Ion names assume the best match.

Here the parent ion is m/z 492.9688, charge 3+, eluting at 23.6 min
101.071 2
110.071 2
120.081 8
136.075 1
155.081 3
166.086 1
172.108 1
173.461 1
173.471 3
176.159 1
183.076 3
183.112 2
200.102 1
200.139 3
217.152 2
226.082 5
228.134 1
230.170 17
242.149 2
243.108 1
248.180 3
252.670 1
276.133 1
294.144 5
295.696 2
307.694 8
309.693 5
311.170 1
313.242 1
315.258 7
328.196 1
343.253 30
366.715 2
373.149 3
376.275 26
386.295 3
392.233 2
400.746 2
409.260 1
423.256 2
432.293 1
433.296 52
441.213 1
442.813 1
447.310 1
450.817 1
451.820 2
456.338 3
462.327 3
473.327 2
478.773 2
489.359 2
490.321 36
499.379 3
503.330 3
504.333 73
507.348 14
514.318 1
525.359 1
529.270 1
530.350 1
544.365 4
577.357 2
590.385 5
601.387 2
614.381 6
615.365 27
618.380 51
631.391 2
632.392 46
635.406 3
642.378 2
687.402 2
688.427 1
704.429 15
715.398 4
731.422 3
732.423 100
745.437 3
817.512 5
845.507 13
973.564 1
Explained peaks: 101.071 is imm(Q); 120.081 is imm(F); 172.108 is int QA-28; 200.102 is int QA; 200.139 is int NI-28; 217.152 is y(2)^2+; 228.134 is int NI; 230.170 is tag ion; 242.149 is int IQ; 243.108 is int QN; 252.670 is y(3)^2+; 276.133 is int FQ; 315.258 is a(1); 343.253 is b(1); 376.275 is y(1); 433.296 is y(2); 462.327 is a(2); 490.321 is b(2); 504.333 is y(3); 590.385 is a(3); 614.381 is y(4)-18; 615.365 is y(4)-17; 618.380 is b(3); 632.392 is y(4); 704.429 is a(4); 715.398 is b(4)-17; 732.423 is b(4); 817.512 is a(5); 845.507 is b(5); 973.564 is b(6)
Top candidate: (tmt)-IFQNIQAGK(tmt)
Estimated confidence: very strong, 99%
Mods: a TMT 6/10/11-plex tag on the N-terminus and a TMT 6/10/11-plex tag on K9
Formula: C62[13C]8H115N15[15N]2O17
Calculated mass: 1475.8866 Da
Error: -1.4 ppm
Explained intensity: 81%
Backbone bonds with an ion: 8 of 8
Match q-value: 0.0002
Protein: GTP-binding protein (CTHT_0008620, G0S038)
Protein's organism: Chaetomium thermophilum
Precursor neutral mass: 1475.885 Da

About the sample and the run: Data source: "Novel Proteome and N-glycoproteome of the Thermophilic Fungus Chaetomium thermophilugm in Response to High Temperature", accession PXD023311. The sample derives from Thermochaetoides thermophila. Experimental condition: strain: CGMCC 3.17990; material: mycelium; medium: CCM medium; time: 3 days growth; temperature: 30, 50 and 55 °C mixed in one TMT set; fraction: 9. Proteins were cut into peptides with trypsin. Instrument: Q Exactive Plus (fragmentation by HCD).